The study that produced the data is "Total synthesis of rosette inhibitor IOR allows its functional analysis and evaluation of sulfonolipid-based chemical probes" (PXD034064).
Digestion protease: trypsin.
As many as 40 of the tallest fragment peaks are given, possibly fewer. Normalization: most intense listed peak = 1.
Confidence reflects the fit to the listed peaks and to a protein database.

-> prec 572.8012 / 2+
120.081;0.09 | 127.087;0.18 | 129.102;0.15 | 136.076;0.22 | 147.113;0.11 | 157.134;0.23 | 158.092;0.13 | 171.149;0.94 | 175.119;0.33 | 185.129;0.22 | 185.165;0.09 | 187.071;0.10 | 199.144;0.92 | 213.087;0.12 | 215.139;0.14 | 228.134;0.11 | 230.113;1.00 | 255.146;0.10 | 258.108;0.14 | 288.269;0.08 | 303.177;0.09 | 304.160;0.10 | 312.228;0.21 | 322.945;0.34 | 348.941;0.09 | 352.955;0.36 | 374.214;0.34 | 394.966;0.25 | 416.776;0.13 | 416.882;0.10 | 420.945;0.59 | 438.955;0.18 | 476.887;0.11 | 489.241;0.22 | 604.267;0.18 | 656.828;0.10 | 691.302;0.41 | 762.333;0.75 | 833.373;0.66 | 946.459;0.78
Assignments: 157.134 internal LA-CO | 158.092 y1-NH3 | 171.149 a2 | 175.119 y1 | 185.129 internal LA | 187.071 internal DA | 199.144 b2 | 230.113 internal AAS | 258.108 internal DAA | 303.177 y3 | 312.228 b3 | 374.214 y4 | 489.241 y5 | 604.267 y6 | 691.302 y7 | 762.333 y8 | 833.373 y9 | 946.459 y10
Peptide: VVLAASDDAAGR [firm, 99%]
Calculated mass: 1143.5884 Da
Share of listed intensity explained: 67%
From protein: GAIN-B domain-containing protein (PTSG_11855, F2U1L9)
Residues the ladder does not order: A10-G11